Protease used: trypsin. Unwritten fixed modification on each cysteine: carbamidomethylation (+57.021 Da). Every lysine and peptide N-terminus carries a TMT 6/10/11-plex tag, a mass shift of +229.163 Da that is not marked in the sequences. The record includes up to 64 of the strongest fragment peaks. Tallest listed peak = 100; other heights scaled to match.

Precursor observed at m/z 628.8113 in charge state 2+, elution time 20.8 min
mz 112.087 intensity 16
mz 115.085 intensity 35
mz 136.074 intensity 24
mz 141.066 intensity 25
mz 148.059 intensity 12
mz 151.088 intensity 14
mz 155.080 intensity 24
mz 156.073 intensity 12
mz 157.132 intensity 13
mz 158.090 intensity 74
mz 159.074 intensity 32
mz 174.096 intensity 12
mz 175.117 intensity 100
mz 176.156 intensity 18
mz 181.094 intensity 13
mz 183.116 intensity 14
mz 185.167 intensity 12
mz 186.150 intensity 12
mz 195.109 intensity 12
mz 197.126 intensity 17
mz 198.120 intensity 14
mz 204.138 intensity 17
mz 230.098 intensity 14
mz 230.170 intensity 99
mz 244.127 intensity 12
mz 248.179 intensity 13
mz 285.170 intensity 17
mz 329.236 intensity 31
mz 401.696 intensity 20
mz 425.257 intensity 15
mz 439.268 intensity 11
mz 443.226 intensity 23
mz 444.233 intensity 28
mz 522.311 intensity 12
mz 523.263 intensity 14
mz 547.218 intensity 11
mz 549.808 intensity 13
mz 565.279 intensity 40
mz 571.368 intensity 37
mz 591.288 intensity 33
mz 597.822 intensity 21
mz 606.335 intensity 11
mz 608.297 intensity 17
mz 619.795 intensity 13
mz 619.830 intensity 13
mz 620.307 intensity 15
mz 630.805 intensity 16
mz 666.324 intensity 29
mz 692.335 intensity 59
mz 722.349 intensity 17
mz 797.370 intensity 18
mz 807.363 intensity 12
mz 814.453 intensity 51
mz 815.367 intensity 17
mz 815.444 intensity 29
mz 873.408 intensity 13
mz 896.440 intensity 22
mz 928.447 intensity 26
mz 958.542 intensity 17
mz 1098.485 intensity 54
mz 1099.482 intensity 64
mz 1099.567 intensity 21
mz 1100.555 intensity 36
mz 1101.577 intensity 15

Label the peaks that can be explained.
175.117	y1 +R
591.288	y5
692.335	y6 +T
807.363	y7 +D
565.279	b3 +GYD
666.324	b4 +T
797.370	b5 +M
896.440	b6 +V
158.090	y1-NH3
443.226	y4-NH3
619.795	p-H2O++
112.087	imm. R-NH3
136.074	imm. Y
230.170	whole tag

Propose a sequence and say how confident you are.
GYDTMVGER
Confidence: very high, 99%
Also possible: -

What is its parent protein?
Mitochondrial half-size ABC transporter, membrane protein (HaLaN_11827, A0A699Z8Y4, Haematococcus lacustris), residues 747 to 755.

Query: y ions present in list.
y1, y5, y6 and y7.

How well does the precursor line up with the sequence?
Compared with the calculated m/z (628.8108), the error amounts to +0.9 ppm.